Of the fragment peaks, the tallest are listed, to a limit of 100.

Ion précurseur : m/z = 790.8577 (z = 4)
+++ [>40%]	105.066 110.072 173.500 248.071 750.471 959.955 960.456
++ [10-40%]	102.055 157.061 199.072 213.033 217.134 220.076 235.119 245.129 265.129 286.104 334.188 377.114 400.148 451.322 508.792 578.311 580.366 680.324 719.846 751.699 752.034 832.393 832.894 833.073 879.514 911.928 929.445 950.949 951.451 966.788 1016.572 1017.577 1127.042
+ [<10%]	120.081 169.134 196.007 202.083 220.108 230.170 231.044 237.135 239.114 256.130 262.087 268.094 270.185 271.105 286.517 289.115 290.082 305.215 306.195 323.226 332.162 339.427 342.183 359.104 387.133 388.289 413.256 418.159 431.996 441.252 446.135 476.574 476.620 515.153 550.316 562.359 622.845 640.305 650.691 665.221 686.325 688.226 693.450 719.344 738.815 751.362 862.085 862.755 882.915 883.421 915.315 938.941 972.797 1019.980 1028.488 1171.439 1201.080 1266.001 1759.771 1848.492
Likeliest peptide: SC[+57.0215]ESNSPFPVHPGTPEC[+57.0215]C[+57.0215]THEGLEK[+304.2071]
ID confidence: 99%
Mods: carbamidomethylation on C2, carbamidomethylation on C17, carbamidomethylation on C18 and a TMTpro tag on K25
Elemental formula: C126[13C]7H203N35[15N]2O46S3
Calculated monoisotopic mass: 3159.4021 Da
Precursor mass error: -0.1 ppm
Explained intensity: 56%
Cleavages seen: 15 of 24
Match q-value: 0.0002
Residues whose order the peaks leave open: S1-C2, S4-S6, P7-F8, P9-V10, P12-G13, P15-E16, C17-T19
Marked peaks: 451.32 [y1 +K[+304.2071]], 580.37 [y2 +E], 693.45 [y3 +L], 750.47 [y4 +G], 879.51 [y5 +E], 1016.57 [y6 +H], 508.79 [y6^2+], 719.34 [y9^2+ +C[+57.0215]C[+57.0215]T], 832.39 [y11^2+ +PE], 882.92 [y12^2+ +T], 959.96 [y14^2+ +PG], 640.31 [y14^3+], 1028.49 [y15^2+ +H], 751.36 [y17^3+ +PV], 248.07 [b2 +SC[+57.0215]], 377.11 [b3 +E], 665.22 [b6 +SNS], 562.36 [y2-18], 950.95 [y14-18^2+], 1019.98 [y15-17^2+], 359.10 [b3-18], 446.14 [b4-18], 220.08 [a2], 256.13 [internal PGT], 271.11 [internal SNS-18], 289.12 [internal SNS], 332.16 [internal SPF], 334.19 [internal PVH], 342.18 [internal PFP], 387.13 [internal PEC[+57.0215]], 418.16 [internal ESNS], 441.25 [internal PFPV], 578.31 [internal PFPVH], 102.06 [immonium E], 110.07 [immonium H], 120.08 [immonium F], 305.22 [whole tag], 751.70 [y17^3+ isotope], 752.03 [y17^3+ 2nd isotope], 832.89 [y11^2+ isotope], 883.42 [y12^2+ isotope], 951.45 [y14-18^2+ isotope], 960.46 [y14^2+ isotope], 1017.58 [y6 isotope]

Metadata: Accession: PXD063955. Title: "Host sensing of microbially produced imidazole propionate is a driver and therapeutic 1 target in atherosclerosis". Taxonomy: Mus musculus. The proteins underwent trypsin digestion. MS2 spectra: HCD, acquired on Orbitrap Fusion.